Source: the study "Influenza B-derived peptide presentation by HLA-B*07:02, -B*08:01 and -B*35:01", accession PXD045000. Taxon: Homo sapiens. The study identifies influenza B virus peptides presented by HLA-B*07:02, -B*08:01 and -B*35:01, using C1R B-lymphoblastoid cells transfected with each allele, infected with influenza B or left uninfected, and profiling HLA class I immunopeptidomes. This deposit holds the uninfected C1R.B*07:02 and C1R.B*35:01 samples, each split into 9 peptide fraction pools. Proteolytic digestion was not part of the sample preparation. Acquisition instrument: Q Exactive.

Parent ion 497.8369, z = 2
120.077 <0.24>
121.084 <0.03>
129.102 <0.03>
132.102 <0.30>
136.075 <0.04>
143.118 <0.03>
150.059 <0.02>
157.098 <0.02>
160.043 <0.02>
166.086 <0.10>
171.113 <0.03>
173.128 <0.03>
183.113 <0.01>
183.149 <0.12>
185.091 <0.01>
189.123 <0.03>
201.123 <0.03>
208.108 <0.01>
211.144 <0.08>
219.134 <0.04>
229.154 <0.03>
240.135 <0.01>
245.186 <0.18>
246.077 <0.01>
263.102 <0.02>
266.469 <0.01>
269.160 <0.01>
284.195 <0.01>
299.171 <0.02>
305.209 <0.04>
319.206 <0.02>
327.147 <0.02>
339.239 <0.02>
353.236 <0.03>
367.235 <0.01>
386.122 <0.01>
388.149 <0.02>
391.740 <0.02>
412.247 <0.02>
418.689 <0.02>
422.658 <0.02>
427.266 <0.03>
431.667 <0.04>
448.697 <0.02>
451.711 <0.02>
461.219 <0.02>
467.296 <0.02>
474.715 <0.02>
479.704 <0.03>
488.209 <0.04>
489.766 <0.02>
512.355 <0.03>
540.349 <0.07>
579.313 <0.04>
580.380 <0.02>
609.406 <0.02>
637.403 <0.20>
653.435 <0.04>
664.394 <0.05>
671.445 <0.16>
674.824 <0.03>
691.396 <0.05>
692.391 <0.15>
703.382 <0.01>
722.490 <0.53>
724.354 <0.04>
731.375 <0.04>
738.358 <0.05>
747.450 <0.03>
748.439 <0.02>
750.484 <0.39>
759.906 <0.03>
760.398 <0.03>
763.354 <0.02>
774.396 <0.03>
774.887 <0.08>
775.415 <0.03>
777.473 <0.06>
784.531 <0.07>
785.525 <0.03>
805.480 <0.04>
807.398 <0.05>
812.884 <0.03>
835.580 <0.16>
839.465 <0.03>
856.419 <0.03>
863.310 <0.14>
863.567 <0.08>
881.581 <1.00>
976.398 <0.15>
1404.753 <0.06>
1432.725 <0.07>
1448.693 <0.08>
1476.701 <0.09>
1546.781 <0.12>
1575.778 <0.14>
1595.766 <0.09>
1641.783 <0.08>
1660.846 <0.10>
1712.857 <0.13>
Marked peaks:
132.102  y1 +L
245.186  y2 +L
671.445  y6
784.531  y7 +I
881.581  y8 +P
211.144  b2 +IP
580.380  b5 +IKQ
637.403  b6 +G
319.206  b6 2+
750.484  b7 +I
863.567  b8 +L
367.235  b7-NH3 2+
183.149  a2
609.406  a6
722.490  a7
835.580  a8
284.195  int(GIL)
299.171  int(QGI)
339.239  int(PIK)
427.266  int(IKQG)
467.296  int(PIKQ)
Rank 1: IPIKQGILL (99%)
Molecular formula: C48H87N11O11; Error: +0.6 ppm; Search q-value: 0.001; Source protein: Arf-GAP with GTPase, ANK repeat and PH domain-containing protein 3 (AGAP3, Q96P47); Protein positions: 367-375; Order taken from the database: K4-Q5